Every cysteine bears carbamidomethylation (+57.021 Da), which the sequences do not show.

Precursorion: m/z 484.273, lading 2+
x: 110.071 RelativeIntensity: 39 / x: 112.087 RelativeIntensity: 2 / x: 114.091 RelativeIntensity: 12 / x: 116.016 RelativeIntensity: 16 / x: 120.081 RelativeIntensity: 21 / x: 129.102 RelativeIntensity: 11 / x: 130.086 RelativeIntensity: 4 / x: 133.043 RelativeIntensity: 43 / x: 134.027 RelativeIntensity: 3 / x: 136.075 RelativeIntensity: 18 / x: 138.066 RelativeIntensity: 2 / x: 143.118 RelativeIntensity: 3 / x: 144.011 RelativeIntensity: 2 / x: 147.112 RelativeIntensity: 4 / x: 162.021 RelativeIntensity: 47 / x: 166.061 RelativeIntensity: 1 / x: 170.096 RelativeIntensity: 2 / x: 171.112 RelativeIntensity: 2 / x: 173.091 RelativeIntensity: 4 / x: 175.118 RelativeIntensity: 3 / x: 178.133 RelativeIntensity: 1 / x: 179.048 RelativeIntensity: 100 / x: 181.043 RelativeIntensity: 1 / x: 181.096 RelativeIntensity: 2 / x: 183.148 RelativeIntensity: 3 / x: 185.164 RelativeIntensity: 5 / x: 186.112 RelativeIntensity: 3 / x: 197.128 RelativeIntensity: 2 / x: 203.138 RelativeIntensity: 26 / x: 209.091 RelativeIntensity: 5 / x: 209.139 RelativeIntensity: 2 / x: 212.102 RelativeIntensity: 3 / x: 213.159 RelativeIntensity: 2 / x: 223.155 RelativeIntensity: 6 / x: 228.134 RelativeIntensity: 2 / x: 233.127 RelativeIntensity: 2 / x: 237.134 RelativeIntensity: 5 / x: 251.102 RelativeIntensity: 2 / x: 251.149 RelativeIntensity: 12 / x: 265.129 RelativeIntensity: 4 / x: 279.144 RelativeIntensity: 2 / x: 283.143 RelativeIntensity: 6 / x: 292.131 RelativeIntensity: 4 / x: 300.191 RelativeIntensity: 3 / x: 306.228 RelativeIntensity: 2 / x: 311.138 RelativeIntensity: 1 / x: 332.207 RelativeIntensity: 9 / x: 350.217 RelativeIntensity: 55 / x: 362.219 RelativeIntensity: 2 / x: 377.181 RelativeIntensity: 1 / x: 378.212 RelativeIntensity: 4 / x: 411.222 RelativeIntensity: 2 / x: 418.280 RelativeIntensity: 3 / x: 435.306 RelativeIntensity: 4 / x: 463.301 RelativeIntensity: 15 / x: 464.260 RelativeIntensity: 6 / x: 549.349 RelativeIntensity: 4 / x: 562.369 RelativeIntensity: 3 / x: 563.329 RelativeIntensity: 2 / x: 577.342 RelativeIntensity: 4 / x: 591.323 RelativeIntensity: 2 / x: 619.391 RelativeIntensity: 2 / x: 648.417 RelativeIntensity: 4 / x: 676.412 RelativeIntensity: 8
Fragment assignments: 110.071 -> H immonium, 133.043 -> C(cam) immonium, 143.118 -> internal GL-CO, 171.112 -> internal GL, 179.048 -> y1, 185.164 -> a2, 209.139 -> internal VH-CO, 213.159 -> b2, 223.155 -> internal HL-CO, 228.134 -> internal GGL, 237.134 -> internal VH, 251.149 -> internal HL, 292.131 -> y2, 332.207 -> b3-H2O, 350.217 -> b3, 435.306 -> a4, 463.301 -> b4, 562.369 -> b5, 619.391 -> b6, 648.417 -> a7, 676.412 -> b7
Candidate sequences:
1) IVHLVGGLC | 99%
PTMs: only the fixed ones
Theoretical neutral mass: 966.5321 Da
Cleavages seen: 7 of 8
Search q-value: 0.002
Protein: Serpin family A member 3 (SERPINA3, F6ZLR1)
Protein positions: 242-250
Organism: Equus caballus
Observed mass: 966.531 Da
Residues whose order the peaks leave open: I1-V2

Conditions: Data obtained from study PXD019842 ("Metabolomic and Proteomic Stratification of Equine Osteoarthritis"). The biological source of the sample is Equus caballus. Experimental condition: material: synovial fluid; extract: ProteoMiner depleted. Digested with trypsin. The data come from Q Exactive.